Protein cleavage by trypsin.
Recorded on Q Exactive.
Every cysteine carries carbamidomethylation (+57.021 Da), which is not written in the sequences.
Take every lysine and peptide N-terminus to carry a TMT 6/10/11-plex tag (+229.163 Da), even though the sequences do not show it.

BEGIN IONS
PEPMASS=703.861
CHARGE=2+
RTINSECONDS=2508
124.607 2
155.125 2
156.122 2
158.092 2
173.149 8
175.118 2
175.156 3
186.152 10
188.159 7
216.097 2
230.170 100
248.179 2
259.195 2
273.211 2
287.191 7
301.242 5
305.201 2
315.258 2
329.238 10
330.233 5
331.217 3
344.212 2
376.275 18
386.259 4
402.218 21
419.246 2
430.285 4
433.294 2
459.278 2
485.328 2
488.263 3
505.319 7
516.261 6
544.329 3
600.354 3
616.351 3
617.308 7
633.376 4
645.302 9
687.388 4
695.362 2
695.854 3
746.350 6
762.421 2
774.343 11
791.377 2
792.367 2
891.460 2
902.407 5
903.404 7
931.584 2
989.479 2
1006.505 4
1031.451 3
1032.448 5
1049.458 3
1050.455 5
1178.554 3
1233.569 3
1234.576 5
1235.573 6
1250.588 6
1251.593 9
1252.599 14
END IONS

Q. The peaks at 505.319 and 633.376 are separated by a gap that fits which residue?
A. Spacing 128.057 -> glutamine (Q), residue mass 128.059.

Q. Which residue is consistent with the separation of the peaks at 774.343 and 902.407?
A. That is a gap of 128.064, so it matches glutamine (Q) (residue mass 128.059).

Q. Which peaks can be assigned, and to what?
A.
376.275 → y1+
505.319 → y2+
633.376 → y3+
762.421 → y4+
891.460 → y5+
287.191 → b1+
402.218 → b2+
516.261 → b3+
645.302 → b4+
774.343 → b5+
902.407 → b6+
1031.451 → b7+
616.351 → y3-NH3+
259.195 → a1+
488.263 → a3+
617.308 → a4+
746.350 → a5+
230.170 → tag ion

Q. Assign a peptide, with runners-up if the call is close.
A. {"GDNEEQEK": 0.99}

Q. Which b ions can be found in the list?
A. b1, b2, b3, b4, b5, b6 and b7.

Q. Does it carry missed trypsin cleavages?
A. No site was missed.

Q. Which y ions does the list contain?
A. y1, y2, y3, y4 and y5.